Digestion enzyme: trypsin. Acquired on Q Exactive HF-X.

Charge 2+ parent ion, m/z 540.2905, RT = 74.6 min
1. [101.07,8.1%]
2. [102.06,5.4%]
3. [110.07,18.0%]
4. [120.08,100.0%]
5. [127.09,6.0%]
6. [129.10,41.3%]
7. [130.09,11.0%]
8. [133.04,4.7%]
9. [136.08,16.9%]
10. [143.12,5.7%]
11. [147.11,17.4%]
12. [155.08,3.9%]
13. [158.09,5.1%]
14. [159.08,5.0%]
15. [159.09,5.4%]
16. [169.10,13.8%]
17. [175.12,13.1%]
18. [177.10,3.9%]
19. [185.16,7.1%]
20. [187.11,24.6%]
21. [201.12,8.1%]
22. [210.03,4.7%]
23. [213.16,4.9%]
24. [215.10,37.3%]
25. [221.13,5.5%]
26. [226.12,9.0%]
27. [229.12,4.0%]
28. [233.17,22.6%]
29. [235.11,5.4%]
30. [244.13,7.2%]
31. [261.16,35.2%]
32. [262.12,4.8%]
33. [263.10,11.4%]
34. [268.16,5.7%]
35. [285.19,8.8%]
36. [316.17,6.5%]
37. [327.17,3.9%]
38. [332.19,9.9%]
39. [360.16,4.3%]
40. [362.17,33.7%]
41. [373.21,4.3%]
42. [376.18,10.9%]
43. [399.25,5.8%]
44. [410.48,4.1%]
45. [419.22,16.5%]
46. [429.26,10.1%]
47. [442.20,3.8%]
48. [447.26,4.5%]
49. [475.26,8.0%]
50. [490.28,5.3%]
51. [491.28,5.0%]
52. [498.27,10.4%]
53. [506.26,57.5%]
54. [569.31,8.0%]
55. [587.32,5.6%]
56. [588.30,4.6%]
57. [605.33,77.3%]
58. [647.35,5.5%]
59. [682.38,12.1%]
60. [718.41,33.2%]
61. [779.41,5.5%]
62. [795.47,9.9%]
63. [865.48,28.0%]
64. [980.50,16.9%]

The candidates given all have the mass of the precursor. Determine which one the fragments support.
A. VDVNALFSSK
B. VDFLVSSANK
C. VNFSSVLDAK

(B)
Looking at matched b and y ions, we get 4 for A, 12 for B and 2 for C.

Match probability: 99%
Matched peaks:
- 120.08: immonium F
- 129.10: y1-H2O
- 130.09: y1-NH3
- 147.11: y1
- 159.08: SA internal
- 185.16: LV-CO internal
- 187.11: a2
- 213.16: LV internal
- 215.10: b2
- 235.11: DF-CO internal
- 244.13: y2-NH3
- 261.16: y2
- 263.10: DF internal
- 332.19: y3
- 362.17: b3
- 376.18: DFL internal
- 419.22: y4
- 447.26: a4
- 475.26: b4
- 506.26: y5
- 587.32: y6-H2O
- 588.30: y6-NH3
- 605.33: y6
- 718.41: y7
- 865.48: y8
- 980.50: y9